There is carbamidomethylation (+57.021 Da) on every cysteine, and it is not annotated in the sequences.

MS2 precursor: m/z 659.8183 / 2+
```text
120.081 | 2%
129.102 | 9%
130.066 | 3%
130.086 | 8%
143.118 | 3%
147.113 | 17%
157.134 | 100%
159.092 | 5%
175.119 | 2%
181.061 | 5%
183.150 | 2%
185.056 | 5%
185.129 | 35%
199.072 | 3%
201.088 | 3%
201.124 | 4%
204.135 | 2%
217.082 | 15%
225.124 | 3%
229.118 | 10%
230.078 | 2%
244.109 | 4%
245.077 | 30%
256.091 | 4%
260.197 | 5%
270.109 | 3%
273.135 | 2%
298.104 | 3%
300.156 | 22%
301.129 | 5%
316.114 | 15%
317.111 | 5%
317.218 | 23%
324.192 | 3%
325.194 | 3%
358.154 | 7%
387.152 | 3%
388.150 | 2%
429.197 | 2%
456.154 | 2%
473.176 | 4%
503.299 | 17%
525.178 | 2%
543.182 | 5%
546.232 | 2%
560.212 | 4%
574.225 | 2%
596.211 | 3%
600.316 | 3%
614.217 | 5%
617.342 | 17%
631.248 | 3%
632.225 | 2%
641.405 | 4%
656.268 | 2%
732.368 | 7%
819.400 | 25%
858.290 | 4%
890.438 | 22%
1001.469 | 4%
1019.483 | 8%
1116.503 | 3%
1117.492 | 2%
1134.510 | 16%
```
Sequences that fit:
  ALDEASDNWGIK, 99%
Mods: none
Molecular formula: C57H87N15O21
Explained intensity: 84%
Bonds covered: 10 of 11
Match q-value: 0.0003
From protein: SPFH domain/Band 7 family protein (TDE_0705, Q73PU1)
Taxon: Treponema denticola
Fragment ions:
147.113  y1
260.197  y2
317.218  y3
503.299  y4
617.342  y5
732.368  y6
819.400  y7
890.438  y8
1019.483  y9
1134.510  y10
185.129  b2
300.156  b3
429.197  b4
129.102  y1-H2O
130.086  y1-NH3
600.316  y5-NH3
1001.469  y9-H2O
1116.503  y10-H2O
1117.492  y10-NH3
157.134  a2
201.088  internal EA
201.124  internal LD-CO
217.082  internal DE-CO
229.118  internal LD
230.078  internal DN
244.109  internal WG
245.077  internal DE
273.135  internal NW-CO
298.104  internal DEA-H2O
301.129  internal NW
316.114  internal DEA
317.111  internal SDN
358.154  internal NWG
388.150  internal ASDN
473.176  internal DNWG
159.092  imm(W)

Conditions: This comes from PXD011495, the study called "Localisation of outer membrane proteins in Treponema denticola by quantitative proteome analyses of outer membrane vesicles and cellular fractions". The material is from Treponema denticola ATCC 35405. Sample conditions: strain: ATCC 35405. Protease used: trypsin. The fragmentation method was HCD, and the measurements were made on Q Exactive.